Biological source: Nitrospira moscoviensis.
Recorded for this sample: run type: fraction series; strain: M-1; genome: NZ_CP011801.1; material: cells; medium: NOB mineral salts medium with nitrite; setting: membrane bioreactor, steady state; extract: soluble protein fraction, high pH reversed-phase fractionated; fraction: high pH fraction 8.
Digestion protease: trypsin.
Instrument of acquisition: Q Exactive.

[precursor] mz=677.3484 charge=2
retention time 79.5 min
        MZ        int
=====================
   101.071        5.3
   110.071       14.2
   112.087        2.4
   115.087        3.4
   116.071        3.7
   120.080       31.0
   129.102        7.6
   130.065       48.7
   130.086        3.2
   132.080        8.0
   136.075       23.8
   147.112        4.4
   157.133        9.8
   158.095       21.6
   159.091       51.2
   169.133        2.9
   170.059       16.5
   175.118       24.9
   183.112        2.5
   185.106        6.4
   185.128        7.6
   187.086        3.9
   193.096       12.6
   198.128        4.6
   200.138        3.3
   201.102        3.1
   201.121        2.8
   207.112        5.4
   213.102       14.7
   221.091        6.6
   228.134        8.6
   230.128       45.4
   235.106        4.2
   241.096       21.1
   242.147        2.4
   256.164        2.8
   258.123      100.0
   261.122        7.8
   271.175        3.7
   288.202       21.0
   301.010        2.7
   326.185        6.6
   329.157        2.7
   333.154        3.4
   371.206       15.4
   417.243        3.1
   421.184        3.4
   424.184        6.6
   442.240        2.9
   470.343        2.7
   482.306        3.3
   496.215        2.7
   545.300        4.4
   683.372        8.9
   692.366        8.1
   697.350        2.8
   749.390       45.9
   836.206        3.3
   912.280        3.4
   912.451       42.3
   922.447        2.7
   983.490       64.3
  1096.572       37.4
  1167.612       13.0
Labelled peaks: b2 at 258.123, y8 at 983.490, imm(W) at 159.091, y6 at 749.390, a2 at 230.128, y7 at 912.451, y9 at 1096.572, imm(F) at 120.080, y1 at 175.118, imm(Y) at 136.075, y2 at 288.202, b3 at 371.206, y10 at 1167.612, internal-YG-CO at 193.096, internal-AI-CO at 157.133, y5 at 692.366, internal-AI at 185.128, internal-YG at 221.091, internal-AY-CO at 207.112, imm(Q) at 101.071, y4 at 545.300, internal-AY at 235.106, y2-NH3 at 271.175, internal-GFQ at 333.154, y3 at 417.243, b4 at 442.240, internal-AIA at 256.164, internal-YGFQ at 496.215, imm(R-NH3) at 112.087
Likeliest peptide: WAIAYGFQEIR - very strong, 99%
Elemental formula: C65H92N16O16
Monoisotopic mass: 1352.6877 Da
Precursor error: -4.0 ppm
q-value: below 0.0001
From protein: Histidine--tRNA ligase (hisS, A0A0K2GJW2)
Position in protein: 29-39
Measured neutral mass: 1352.682 Da
Order not shown by the fragments: none